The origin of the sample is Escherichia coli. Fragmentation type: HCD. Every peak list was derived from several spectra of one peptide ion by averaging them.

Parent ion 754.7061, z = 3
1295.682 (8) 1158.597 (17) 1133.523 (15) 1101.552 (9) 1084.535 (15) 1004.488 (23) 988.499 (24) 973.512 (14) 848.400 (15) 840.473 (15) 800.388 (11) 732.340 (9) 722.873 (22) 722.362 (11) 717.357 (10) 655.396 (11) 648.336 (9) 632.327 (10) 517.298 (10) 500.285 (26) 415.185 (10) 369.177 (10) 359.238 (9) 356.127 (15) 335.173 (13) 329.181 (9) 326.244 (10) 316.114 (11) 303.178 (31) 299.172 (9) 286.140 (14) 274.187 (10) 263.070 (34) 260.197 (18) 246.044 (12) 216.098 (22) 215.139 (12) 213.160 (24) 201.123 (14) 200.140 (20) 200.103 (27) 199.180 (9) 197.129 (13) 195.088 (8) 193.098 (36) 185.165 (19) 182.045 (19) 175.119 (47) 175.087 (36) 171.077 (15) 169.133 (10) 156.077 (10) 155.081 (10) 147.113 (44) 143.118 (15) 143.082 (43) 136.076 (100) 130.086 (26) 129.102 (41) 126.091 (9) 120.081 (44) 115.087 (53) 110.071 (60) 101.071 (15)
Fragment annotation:
ion	m/z
y1 +K	147.11
y2 +L	260.20
y4 +EQ	517.30
y5 +D	632.33
y9	988.50
y10 +K(ac)	1158.60
y11²⁺ +H	648.34
b2 +AA	143.08
b3 +G	200.10
y1-H2O	129.10
y1-NH3	130.09
a2	115.09
internal K(ac)GA	299.17
internal TNI	329.18
internal ALDD	415.19
imm. Q	101.07
imm. H	110.07
imm. F	120.08
imm. K(ac)-NH3	126.09
imm. Y	136.08
imm. K(ac)	143.12
Best candidate: AAGYTNIEFHK(ac)GALDDEQLK - highly likely
Modified residues: acetylation on K11
Monoisotopic mass: 2261.0964 Da
Backbone bonds with an ion: 9 of 19
Taxon: Escherichia coli